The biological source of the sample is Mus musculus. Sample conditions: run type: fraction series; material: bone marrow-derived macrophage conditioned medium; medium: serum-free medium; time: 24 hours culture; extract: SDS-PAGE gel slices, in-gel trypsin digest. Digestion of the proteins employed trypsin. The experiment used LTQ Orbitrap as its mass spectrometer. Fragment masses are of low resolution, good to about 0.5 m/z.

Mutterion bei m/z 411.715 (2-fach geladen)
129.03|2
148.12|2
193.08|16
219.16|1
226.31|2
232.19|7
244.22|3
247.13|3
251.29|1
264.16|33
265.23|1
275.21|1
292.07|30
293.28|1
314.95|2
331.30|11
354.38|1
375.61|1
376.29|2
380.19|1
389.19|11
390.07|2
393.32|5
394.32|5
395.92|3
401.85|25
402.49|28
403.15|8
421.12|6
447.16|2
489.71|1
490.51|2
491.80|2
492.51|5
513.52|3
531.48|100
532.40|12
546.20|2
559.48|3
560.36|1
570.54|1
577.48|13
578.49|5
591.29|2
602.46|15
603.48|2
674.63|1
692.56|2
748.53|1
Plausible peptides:
- (cam)-YAEAVGR: medium
Interpreted peaks:
531.48  y5
264.16  a2
292.07  b2
402.49  y4
193.08  a1
602.46  y6
532.40  y5 M+1
331.30  y3
232.19  y2
421.12  b3
393.32  a3
591.29  b5
603.48  y6 M+1